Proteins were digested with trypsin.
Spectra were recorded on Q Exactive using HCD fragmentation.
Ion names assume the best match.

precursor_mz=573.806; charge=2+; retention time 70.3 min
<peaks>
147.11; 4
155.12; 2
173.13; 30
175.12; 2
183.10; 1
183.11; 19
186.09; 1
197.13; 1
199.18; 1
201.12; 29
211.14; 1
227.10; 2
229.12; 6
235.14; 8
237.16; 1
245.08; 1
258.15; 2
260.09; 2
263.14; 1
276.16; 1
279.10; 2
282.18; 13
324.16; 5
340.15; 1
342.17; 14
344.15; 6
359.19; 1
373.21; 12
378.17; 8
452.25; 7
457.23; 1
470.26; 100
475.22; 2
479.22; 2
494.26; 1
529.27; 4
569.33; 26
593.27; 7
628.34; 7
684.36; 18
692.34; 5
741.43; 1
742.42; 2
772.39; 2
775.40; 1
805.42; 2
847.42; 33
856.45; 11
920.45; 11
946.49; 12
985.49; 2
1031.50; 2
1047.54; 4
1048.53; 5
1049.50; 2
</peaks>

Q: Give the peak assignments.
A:
y1 +K: 147.11
y2 +E: 276.16
y3 +P: 373.21
y4 +P: 470.26
y5 +V: 569.33
y6 +D: 684.36
y7 +Y: 847.42
y8 +V: 946.49
y9 +T: 1047.54
b2 +VT: 201.12
y2-H2O: 258.15
y4-H2O: 452.25
b2-H2O: 183.11
b3-H2O: 282.18
a2: 173.13
internal VP: 197.13
internal PE: 227.10
internal VY-CO: 235.14
internal VY: 263.14
internal YD: 279.10
internal PPE: 324.16
internal VYD: 378.17
internal TVYD: 479.22
y9 iso1: 1048.53

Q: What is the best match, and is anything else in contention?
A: VTVYDVPPEK [high]